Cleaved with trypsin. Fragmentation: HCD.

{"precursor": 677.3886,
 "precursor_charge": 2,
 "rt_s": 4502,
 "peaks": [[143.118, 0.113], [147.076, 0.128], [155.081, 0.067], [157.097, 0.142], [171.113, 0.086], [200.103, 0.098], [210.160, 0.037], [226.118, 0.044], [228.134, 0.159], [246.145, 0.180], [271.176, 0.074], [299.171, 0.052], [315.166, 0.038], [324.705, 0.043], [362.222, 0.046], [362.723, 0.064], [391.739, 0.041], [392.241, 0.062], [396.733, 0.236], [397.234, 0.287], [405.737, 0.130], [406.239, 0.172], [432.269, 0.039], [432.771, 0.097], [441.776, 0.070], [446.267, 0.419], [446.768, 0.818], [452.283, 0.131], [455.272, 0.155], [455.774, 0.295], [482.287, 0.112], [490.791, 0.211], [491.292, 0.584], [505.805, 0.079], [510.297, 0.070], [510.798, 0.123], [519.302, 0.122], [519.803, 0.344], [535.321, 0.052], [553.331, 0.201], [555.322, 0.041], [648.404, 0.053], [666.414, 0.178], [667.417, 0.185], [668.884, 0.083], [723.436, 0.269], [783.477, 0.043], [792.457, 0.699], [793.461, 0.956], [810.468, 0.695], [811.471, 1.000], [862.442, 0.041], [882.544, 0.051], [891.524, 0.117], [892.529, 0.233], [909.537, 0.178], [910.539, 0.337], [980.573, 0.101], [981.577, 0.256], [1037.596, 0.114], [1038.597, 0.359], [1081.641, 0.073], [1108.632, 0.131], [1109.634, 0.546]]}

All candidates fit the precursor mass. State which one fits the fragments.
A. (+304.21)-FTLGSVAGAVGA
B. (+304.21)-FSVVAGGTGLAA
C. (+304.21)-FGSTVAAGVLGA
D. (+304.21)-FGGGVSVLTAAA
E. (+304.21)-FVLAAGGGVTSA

(+304.21)-FTLGSVAGAVGA, listed as A.

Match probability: 99%
Annotation:
m/z 147.076: y(2)
m/z 246.145: y(3)
m/z 452.283: b(1)
m/z 553.331: b(2)
m/z 666.414: b(3)
m/z 723.436: b(4)
m/z 810.468: b(5)
m/z 909.537: b(6)
m/z 980.573: b(7)
m/z 1037.596: b(8)
m/z 1108.632: b(9)
m/z 228.134: y(3)-H2O
m/z 299.171: y(4)-H2O
m/z 535.321: b(2)-H2O
m/z 648.404: b(3)-H2O
m/z 792.457: b(5)-H2O
m/z 891.524: b(6)-H2O
m/z 200.103: int(AGA)
m/z 315.166: int(GSVA)